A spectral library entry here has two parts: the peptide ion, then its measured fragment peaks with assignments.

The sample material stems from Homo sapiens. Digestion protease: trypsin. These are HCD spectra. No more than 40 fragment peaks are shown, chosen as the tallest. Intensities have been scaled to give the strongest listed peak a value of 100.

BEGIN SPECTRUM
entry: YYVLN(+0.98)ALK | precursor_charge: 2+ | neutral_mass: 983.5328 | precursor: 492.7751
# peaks
70.066; 34.0
72.082; 36.0 [imm. V]
84.045; 4.6
84.081; 14.9 [imm. K-17]
86.097; 54.3 [imm. L/I]
101.072; 2.7
102.056; 2.7
110.072; 7.1
120.081; 39.7
129.102; 31.5 [y1-18]
130.086; 6.9 [y1-17]
136.076; 100.0 [imm. Y]
143.118; 7.5
147.113; 14.5 [y1]
159.077; 2.2
159.092; 5.6
171.112; 2.5
175.119; 8.1
185.165; 2.6
199.181; 6.4
217.098; 4.1
235.107; 6.4
260.197; 7.7 [y2]
263.102; 11.0
275.208; 5.8
299.139; 58.7 [a2]
327.134; 15.8 [b2]
331.232; 8.2 [y3]
361.200; 3.9
399.225; 6.1 [internal VLN(+0.98)A]
428.146; 3.8
428.477; 2.8
446.262; 23.5 [y4]
559.343; 19.8 [y5]
589.297; 2.4
622.320; 6.9
658.414; 40.4 [y6]
721.388; 9.6
821.475; 12.3 [y7]
836.416; 9.1
END SPECTRUM
Certainty: 99%